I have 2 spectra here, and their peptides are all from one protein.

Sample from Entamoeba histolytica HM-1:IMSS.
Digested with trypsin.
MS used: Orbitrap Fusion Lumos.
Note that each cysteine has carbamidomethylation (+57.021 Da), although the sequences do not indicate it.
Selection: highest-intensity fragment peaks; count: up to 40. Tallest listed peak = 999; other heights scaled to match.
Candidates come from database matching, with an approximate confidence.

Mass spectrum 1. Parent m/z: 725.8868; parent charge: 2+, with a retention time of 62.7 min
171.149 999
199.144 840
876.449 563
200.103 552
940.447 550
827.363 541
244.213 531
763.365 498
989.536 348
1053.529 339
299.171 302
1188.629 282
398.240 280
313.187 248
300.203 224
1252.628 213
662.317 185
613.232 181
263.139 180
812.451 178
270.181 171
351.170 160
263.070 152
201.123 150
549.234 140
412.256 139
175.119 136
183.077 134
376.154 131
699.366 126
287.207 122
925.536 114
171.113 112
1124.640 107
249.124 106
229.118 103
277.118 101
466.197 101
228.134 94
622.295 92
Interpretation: VVAQLLTLM(+15.99)DGM(+15.99)K
Conf.: 99%
Matched peaks:
351.170	y(3)
466.197	y(4)
613.232	y(5)
827.363	y(7)
940.447	y(8)
1053.529	y(9)
1252.628	y(11)
199.144	b(2)
270.181	b(3)
398.240	b(4)
277.118	y(2)-NH3
549.234	y(5)-CH4SO
662.317	y(6)-CH4SO
763.365	y(7)-CH4SO
876.449	y(8)-CH4SO
989.536	y(9)-CH4SO
1188.629	y(11)-CH4SO
171.149	a(2)
171.113	int VA
200.103	int AQ
263.070	int M(+15.99)D
299.171	int VAQ
313.187	int AQL
376.154	int LM(+15.99)D
412.256	int VAQL

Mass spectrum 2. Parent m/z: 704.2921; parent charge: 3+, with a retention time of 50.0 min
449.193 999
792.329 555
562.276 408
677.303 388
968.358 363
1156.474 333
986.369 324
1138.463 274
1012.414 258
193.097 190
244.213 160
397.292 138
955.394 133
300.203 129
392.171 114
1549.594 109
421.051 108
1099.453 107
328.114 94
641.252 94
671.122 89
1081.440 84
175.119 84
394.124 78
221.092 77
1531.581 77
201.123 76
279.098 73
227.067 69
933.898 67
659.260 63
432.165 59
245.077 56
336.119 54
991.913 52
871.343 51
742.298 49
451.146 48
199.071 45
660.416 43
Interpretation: EDEERPDDLGYDDIGGCR
Conf.: 99%
Matched peaks:
175.119	y(1)
392.171	y(3)
449.193	y(4)
562.276	y(5)
677.303	y(6)
792.329	y(7)
955.394	y(8)
1012.414	y(9)
933.898	y(16)++
245.077	b(2)
659.260	b(5)
871.343	b(7)
986.369	b(8)
1099.453	b(9)
1156.474	b(10)
1549.594	b(13)
432.165	y(4)-NH3
227.067	b(2)-H2O
641.252	b(5)-H2O
968.358	b(8)-H2O
1081.440	b(9)-H2O
1138.463	b(10)-H2O
1531.581	b(13)-H2O
193.097	int GY-CO
221.092	int GY
279.098	int YD
328.114	int PDD
336.119	int GYD
394.124	int YDD
451.146	int GYDD

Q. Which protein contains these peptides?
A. Cdc48-like protein, putative (EHI_176970, C4LY22).

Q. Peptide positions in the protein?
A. EDEERPDDLGYDDIGGCR (192-209), VVAQLLTLMDGMK (323-335).

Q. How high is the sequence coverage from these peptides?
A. 4%, that is 31 of 772 residues.